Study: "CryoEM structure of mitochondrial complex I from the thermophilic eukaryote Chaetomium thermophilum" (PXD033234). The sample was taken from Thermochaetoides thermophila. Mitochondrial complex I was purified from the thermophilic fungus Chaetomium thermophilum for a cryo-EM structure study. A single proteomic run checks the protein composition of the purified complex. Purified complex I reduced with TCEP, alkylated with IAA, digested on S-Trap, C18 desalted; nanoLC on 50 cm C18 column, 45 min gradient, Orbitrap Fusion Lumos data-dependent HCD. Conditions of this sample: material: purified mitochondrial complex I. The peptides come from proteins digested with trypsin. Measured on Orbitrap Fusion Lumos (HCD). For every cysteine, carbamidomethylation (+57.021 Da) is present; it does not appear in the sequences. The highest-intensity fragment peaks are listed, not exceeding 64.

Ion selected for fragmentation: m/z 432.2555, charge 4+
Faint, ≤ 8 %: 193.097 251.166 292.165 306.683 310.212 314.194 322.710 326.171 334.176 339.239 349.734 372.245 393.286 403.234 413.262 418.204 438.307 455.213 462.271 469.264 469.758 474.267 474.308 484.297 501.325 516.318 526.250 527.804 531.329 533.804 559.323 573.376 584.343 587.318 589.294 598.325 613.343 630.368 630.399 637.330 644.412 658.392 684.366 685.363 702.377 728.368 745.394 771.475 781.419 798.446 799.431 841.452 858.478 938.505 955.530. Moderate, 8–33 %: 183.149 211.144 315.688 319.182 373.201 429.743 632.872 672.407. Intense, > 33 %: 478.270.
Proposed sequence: LGYKPLVPLDEAVRR [99%]
Molecular formula: C79H132N22O21
Precursor mass error: -0.5 ppm
Cleavages seen: 9 of 14
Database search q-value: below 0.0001
Order not shown by the fragments: L1-Y3, A12-R15
Peak annotations: 478.270: y8++; 672.407: b6+; 632.872: y11++; 429.743: y7++; 315.688: y5++; 183.149: PL-CO internal; 319.182: y8+++; 211.144: PL internal; 373.201: y6++; 728.368: y6-NH3+; 469.758: y8-NH3++; 527.804: y9++; 559.323: b5+; 531.329: a5+; 771.475: b7+; 310.212: PLV internal; 326.171: PLD internal; 841.452: y7-NH3+; 745.394: y6+; 955.530: y8+; 339.239: KPL internal; 644.412: a6+; 292.165: YK internal; 251.166: y4++; 613.343: b11++; 630.368: y5+; 484.297: y4-NH3+; 584.343: y10++; 469.264: y8-H2O++; 858.478: y7+; 938.505: y8-NH3+; 438.307: KPLV internal; 501.325: y4+; 462.271: b4+; 334.176: b3+; 798.446: y14-NH3++; 306.683: y5-H2O++; 455.213: PLDE internal; 526.250: PLDEA internal; 413.262: y3-NH3+; 314.194: y2-NH3+